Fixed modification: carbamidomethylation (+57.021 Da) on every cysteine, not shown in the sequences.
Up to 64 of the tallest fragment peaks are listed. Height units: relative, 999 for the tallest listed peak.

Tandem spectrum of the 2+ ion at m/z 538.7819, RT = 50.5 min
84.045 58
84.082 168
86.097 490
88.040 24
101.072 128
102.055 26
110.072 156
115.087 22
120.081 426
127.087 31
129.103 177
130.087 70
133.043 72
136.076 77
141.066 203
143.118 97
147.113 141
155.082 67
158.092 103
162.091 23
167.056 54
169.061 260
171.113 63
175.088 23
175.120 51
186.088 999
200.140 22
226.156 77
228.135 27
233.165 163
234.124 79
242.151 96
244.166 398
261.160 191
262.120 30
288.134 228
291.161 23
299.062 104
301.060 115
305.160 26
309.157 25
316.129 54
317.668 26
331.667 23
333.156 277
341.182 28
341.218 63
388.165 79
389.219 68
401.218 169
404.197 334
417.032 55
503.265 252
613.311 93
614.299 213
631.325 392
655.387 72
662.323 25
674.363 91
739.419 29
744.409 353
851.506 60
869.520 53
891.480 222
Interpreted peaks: [(147.113, "y1"), (244.166, "y2"), (404.197, "y3"), (503.265, "y4"), (631.325, "y5"), (744.409, "y6"), (891.480, "y7"), (186.088, "b2"), (333.156, "b3"), (129.103, "y1-H2O"), (130.087, "y1-NH3"), (226.156, "y2-H2O"), (614.299, "y5-NH3"), (169.061, "b2-NH3"), (316.129, "b3-NH3"), (158.092, "a2"), (305.160, "a3"), (200.140, "int. QV-CO"), (228.135, "int. QV"), (233.165, "int. FL-CO"), (234.124, "int. NF-CO"), (242.151, "int. LQ"), (261.160, "int. FL"), (262.120, "int. NF"), (341.218, "int. LQV"), (388.165, "int. QVC"), (389.219, "int. FLQ"), (84.045, "Q-NH3 immonium"), (84.082, "K-NH3 immonium"), (86.097, "L/I immonium"), (101.072, "Q immonium"), (120.081, "F immonium"), (133.043, "C(cam) immonium")]
Proposed peptide: ANFLQVCPK
Conf.: 0.99
Theoretical neutral mass: 1075.5485 Da | Bond coverage: 7 of 8 | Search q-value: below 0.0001 | Protein: Glutamate synthase [NADPH] large chain (Pden_0488, A1AZA6) | Protein's organism: Paracoccus denitrificans | Stretches of unproven order: A1-N2

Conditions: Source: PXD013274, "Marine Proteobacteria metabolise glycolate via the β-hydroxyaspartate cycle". The sample analysed here came from Paracoccus denitrificans PD1222. Conditions of this sample: strain: PD1222; material: cells; time: mid-exponential phase; extract: SDS lysate, tryptic peptides (SP3). Proteolysis: trypsin. The mass spectrometer used for acquisition was Q Exactive.